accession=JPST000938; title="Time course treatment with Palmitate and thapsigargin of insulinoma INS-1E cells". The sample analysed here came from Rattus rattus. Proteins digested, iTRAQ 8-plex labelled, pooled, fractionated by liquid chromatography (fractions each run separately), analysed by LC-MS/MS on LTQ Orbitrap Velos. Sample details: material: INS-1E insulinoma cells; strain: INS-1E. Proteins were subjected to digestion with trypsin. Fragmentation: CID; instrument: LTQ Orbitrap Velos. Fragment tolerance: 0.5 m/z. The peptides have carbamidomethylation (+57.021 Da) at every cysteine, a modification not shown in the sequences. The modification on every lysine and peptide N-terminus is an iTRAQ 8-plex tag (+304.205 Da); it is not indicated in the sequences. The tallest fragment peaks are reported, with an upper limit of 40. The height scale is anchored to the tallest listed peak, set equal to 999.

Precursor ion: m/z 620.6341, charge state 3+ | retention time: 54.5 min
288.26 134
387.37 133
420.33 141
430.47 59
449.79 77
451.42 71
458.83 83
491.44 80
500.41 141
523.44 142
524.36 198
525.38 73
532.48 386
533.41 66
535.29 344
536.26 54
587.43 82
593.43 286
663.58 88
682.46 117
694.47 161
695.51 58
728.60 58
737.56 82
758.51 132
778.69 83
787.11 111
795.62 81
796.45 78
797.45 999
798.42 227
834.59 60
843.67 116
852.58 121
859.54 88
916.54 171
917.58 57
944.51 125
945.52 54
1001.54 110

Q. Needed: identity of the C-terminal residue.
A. Arginine (R)

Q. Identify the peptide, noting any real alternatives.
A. DDFDFGTM(+15.99)SHVIR
ID confidence: near certain

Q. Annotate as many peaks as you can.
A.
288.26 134 y_2
387.37 133 y_3
420.33 141 b_1
430.47 59 y_7++
449.79 77 y_8-H2O++
451.42 71 none
458.83 83 y_8++
491.44 80 none
500.41 141 none
523.44 142 y_9-H2O++
524.36 198 y_4
525.38 73 y_4 iso1
532.48 386 y_9++
533.41 66 none
535.29 344 b_2
536.26 54 b_2 iso1
587.43 82 none
593.43 286 y_5-H2O
663.58 88 y_11++
682.46 117 b_3
694.47 161 none
695.51 58 none
728.60 58 b_10-H2O++
737.56 82 b_10++
758.51 132 y_6
778.69 83 none
787.11 111 b_11++
795.62 81 none
796.45 78 none
797.45 999 b_4
798.42 227 b_4 iso1
834.59 60 b_12-H2O++
843.67 116 b_12++
852.58 121 none
859.54 88 y_7
916.54 171 y_8
917.58 57 y_8 iso1
944.51 125 b_5
945.52 54 b_5 iso1
1001.54 110 b_6

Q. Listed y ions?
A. y2, y3, y4, y6, y7, y8, y9 and y11.

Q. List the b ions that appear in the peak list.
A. b1, b2, b3, b4, b5, b6, b10, b11 and b12.

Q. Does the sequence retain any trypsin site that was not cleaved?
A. No missed sites.

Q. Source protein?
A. proton-translocating NAD(P)(+) transhydrogenase (Nnt, A0A8I6A0P0, Rattus norvegicus), residues 467 to 479.